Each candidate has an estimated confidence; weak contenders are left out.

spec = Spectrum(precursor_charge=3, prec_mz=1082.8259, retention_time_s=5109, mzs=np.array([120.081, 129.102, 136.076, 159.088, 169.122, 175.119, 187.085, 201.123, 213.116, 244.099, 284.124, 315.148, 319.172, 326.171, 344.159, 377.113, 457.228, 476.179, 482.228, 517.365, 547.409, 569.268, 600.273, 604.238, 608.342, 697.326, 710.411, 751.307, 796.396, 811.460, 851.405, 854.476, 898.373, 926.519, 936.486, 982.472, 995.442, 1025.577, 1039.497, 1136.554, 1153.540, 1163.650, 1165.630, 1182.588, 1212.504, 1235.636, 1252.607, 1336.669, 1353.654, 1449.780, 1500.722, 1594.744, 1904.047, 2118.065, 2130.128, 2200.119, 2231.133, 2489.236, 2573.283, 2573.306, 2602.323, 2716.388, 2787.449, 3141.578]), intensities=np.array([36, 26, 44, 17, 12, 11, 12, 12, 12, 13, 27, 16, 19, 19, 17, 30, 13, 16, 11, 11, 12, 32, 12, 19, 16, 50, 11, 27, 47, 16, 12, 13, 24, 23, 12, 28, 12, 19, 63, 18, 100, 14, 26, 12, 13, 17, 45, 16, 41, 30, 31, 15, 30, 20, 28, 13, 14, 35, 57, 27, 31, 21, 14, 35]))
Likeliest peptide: NDM(ox)VQFFGEQLEGYAFTVNGWVQSYGSR at M+1
Probability: 90%
Runners-up: none
Chemical formula: C146H205N37O46S; Calculated monoisotopic mass: 3244.4560 Da; Intensity explained: 45%; Order not shown by the fragments: N1-M3, G8-Q10, L11-A15, S24-Y25, G26-S27
Peak annotations: 175.12 (y1 +R), 319.17 (y3 +GS), 569.27 (y5 +SY), 697.33 (y6 +Q), 796.40 (y7 +V), 982.47 (y8 +W), 1039.50 (y9 +G), 1153.54 (y10 +N), 1252.61 (y11 +V), 1353.65 (y12 +T), 1500.72 (y13 +F), 377.11 (b3 +NDM(ox)), 476.18 (b4 +V), 604.24 (b5 +Q), 751.31 (b6 +F), 898.37 (b7 +F), 1212.50 (b10 +GEQ), 201.12 (internal-TV), 120.08 (F immonium), 136.08 (Y immonium)

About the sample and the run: Digestion enzyme: trypsin.